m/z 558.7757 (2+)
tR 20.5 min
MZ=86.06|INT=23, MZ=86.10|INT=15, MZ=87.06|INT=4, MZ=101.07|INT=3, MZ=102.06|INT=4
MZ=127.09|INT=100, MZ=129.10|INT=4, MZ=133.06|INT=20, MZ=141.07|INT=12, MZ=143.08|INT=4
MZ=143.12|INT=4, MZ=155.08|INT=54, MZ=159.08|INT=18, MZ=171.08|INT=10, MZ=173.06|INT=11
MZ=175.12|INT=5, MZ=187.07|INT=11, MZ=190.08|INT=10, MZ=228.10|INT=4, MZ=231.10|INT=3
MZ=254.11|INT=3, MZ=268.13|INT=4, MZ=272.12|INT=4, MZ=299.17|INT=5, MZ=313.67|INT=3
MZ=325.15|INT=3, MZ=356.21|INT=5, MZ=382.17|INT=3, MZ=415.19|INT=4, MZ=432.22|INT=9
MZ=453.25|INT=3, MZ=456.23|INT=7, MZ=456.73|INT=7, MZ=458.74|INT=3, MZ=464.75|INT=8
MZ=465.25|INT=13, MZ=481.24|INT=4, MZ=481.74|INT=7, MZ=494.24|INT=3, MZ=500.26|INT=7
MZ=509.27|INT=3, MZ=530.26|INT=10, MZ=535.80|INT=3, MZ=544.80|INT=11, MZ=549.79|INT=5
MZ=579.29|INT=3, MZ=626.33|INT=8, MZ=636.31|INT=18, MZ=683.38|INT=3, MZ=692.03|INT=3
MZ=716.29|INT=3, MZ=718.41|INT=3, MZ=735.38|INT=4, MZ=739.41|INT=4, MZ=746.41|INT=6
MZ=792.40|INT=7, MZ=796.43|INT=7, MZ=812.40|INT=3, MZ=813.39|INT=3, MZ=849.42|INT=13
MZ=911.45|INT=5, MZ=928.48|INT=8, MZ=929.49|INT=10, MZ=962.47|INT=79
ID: GPP(+15.99)GGVGFP(+15.99)GSR
Confidence in the match: 0.75
Lower-ranked matches: another sequence or form (0.25)
Peak identities:
* 127.09 = a2
* 143.08 = internal-P(+15.99)G-CO
* 155.08 = b2
* 171.08 = internal-P(+15.99)G
* 175.12 = y1
* 228.10 = internal-P(+15.99)GG
* 268.13 = b3
* 325.15 = b4
* 382.17 = b5
* 415.19 = y4-NH3
* 432.22 = y4
* 453.25 = a6
* 481.24 = b6
* 481.74 = y10++
* 530.26 = y11++
* 579.29 = y5
* 636.31 = y6
* 735.38 = y7
* 792.40 = y8
* 849.42 = y9
* 962.47 = y10

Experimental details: The analysed material came from Homo sapiens. Experimental condition: material: dermis (de-epithelialized skin); extract: 4 M guanidine hydrochloride (integral ECM fraction). The enzyme used for digestion was trypsin. Spectrometer: Q Exactive.